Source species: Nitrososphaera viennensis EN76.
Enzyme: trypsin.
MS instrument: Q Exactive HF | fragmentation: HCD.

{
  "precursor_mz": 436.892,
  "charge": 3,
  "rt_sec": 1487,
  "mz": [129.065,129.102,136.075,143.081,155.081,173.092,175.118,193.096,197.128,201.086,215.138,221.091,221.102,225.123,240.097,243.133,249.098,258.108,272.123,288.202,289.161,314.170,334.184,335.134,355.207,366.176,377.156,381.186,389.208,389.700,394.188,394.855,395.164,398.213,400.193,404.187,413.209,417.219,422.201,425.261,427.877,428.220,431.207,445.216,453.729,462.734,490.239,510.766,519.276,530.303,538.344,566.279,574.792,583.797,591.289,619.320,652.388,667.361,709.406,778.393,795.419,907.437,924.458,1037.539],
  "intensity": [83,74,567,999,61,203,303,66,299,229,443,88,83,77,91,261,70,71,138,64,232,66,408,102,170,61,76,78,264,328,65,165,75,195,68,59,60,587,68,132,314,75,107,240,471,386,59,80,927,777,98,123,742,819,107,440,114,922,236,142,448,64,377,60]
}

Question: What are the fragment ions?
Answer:
175.118  y1
289.161  y2
417.219  y3
530.303  y4
667.361  y5
334.184  y5²⁺
795.419  y6
398.213  y6²⁺
924.458  y7
462.734  y7²⁺
1037.539  y8
519.276  y8²⁺
583.797  y9²⁺
619.320  y10²⁺
143.081  b2
272.123  b3
400.193  y3-NH3
778.393  y6-NH3
389.700  y6-NH3²⁺
907.437  y7-NH3
453.729  y7-H2O²⁺
574.792  y9-H2O²⁺
381.186  b7-H2O²⁺
173.092  AE-CO internal
201.086  AE internal
215.138  EL-CO internal
225.123  EL-H2O internal
240.097  EQ-H2O internal
243.133  EL internal
258.108  EQ internal
314.170  AEL internal
377.156  EQH-H2O internal
395.164  EQH internal

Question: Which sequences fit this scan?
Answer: AAELEQHLQNR (very high)

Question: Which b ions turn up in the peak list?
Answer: b2 and b3.

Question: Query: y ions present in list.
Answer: y1, y2, y3, y4, y5, y6, y7, y8, y9 and y10.

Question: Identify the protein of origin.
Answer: Peptidase M3A/M3B catalytic domain-containing protein (NVIE_007480, A0A060HN31), residues 426 to 436.

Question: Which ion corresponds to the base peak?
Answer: m/z 143.081 corresponds to b2, i.e. the first 2 residues (AA), charge 1+.